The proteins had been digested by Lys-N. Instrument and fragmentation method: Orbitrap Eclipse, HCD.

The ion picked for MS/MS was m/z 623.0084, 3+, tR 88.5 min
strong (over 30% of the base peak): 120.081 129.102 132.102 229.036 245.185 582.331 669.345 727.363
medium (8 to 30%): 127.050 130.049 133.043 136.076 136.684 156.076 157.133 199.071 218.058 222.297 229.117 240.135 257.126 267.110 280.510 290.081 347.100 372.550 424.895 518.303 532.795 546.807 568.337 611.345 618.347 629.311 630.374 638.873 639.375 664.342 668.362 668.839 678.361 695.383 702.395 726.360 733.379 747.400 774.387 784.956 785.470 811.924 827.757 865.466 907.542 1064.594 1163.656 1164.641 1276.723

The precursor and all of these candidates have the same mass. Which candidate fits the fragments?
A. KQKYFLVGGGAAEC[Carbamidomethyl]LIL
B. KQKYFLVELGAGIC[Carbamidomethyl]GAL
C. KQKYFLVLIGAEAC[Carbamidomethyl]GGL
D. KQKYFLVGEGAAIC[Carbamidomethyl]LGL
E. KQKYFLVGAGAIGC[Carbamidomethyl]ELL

Candidate E: KQKYFLVGAGAIGC[Carbamidomethyl]ELL.

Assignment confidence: 99%
Peak annotations:
b2-18^2 120.081
y1 132.102
imm C(cam) 133.043
imm Y 136.076
b2-17 240.135
y2 245.185
int. GAGA 257.126
int. GC[Carbamidomethyl]E 347.100
b9^2 518.303
b10^2 546.807
b11^2 582.331
b12^2 638.873
b5-17 678.361
b5 695.383
b14^2 747.400
b15^2 811.924
b7 907.542
b11 1163.656
b12 1276.723